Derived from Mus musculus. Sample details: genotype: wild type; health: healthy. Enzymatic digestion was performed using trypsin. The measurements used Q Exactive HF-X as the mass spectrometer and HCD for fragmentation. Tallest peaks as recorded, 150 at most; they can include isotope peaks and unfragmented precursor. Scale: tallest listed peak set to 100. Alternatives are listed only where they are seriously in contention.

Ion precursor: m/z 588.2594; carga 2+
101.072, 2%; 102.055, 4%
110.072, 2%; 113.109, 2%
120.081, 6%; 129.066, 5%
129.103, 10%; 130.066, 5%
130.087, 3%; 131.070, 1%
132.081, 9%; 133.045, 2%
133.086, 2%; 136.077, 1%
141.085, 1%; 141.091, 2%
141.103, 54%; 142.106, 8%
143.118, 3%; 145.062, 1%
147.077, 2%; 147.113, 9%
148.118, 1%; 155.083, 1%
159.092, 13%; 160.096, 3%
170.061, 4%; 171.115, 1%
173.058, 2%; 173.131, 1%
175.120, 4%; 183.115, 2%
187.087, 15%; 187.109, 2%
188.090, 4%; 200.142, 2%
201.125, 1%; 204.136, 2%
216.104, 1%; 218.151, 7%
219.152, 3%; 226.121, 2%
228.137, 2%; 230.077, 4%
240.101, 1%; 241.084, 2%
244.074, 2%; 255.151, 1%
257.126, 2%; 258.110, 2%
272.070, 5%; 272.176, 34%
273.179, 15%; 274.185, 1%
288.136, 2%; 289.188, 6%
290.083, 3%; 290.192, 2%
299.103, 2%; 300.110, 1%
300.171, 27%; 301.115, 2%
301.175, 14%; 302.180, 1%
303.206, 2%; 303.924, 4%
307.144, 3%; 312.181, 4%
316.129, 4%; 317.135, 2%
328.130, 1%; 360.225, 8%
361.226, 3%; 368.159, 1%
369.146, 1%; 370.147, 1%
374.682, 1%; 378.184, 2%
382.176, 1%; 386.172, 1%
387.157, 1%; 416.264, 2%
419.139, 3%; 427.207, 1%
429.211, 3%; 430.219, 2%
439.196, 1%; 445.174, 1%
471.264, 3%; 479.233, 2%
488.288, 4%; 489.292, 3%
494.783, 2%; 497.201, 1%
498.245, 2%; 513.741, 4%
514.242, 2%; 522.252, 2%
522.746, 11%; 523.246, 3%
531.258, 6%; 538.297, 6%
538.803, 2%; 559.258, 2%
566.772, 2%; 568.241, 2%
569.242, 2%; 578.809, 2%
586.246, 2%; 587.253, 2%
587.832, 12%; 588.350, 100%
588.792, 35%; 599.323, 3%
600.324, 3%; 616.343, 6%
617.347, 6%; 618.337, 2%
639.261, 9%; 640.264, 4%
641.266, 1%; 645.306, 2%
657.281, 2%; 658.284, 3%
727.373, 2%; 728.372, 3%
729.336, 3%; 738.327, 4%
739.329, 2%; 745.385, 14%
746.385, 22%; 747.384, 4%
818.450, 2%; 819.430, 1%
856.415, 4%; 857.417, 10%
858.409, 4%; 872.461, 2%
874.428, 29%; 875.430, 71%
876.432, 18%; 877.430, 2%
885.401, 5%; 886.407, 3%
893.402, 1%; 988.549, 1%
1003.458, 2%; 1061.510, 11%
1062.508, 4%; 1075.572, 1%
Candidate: not identified
Neutral mass: 1174.504 Da